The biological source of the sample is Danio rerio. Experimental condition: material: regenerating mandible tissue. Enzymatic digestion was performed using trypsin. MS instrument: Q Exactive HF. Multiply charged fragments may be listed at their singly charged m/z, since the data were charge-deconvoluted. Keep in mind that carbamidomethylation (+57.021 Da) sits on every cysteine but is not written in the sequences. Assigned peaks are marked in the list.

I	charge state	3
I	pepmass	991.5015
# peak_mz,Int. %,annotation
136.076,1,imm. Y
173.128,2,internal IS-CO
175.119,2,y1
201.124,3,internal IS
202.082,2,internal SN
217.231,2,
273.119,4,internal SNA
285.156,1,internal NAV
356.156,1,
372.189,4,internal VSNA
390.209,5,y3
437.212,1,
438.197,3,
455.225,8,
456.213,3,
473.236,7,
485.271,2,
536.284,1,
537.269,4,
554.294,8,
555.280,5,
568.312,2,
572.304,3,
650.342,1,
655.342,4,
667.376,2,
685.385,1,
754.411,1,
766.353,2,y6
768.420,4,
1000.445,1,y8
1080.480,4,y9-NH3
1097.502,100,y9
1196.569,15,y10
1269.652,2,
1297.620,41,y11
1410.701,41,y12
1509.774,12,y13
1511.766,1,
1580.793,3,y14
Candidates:
1) EISEAYLGKTVSNAVITVPAYFNDSQR	90%
Precursor mass error: -3.4 ppm | Matched intensity: 79% | Cleavages seen: 10 of 26 | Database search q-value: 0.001 | From protein: Uncharacterized protein isoform X1 (hsc70, A0AC58HAC8) | Protein's organism: Danio rerio | Measured neutral mass: 2971.483 Da | Stretches of unproven order: E1-N13, A20-Y21, F22-D24, S25-Q26